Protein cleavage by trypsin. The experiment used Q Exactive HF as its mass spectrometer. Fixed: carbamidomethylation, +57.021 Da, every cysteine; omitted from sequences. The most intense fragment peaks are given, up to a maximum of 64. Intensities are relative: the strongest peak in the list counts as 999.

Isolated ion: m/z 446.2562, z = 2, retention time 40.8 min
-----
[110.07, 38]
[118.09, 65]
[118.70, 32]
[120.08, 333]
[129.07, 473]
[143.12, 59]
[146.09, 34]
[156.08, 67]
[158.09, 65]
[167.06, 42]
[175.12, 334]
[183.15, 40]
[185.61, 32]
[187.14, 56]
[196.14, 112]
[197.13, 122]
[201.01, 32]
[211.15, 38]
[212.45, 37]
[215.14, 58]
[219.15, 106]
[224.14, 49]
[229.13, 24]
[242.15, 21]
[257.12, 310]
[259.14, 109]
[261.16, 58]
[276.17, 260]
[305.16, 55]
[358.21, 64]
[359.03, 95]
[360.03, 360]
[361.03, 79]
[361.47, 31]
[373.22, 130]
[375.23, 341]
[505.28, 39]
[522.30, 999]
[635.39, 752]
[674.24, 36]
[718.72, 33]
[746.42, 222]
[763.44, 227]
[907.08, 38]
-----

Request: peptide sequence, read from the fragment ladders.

The neutral mass of the precursor (m/z 446.2562, 2+) is 890.498 Da.

We read the y series from the C-terminus, starting from water plus a proton (19.018):
y1 175.12: +156.10 = R
y2 276.17: +101.05 = T
y3 375.23: +99.06 = V
y4 522.30: +147.07 = F
y5 635.39: +113.09 = L/I
y6 763.44: +128.05 = Q
Mass difference, last y ion to MH+: 128.07 = a mass that would fit Q, or A + G

b ladder, read from the N-terminal end, beginning with a proton (1.007):
b ion 129.07: +128.06 = a mass that would fit Q, or A + G
b ion 257.12: +128.05 = Q

What the steps support is [128.06]QLFVTR; they leave the rest open. Leu and Ile weigh the same, so both are written L.

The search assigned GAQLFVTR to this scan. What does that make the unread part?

128.06: GA, 128.059 by calculation
Whole peptide: calculated 890.497 Da, measured 890.498.

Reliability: 99%
Labelled peaks:
ion	m/z
imm F	120.08
b2	129.07
y1-NH3	158.09
y1	175.12
a3	229.13
internal QL	242.15
b3	257.12
y2-NH3	259.14
internal LF	261.16
y2	276.17
y3-NH3	358.21
y6-H2O++	373.22
y3	375.23
y4-NH3	505.28
y4	522.30
y5	635.39
y6-NH3	746.42
y6	763.44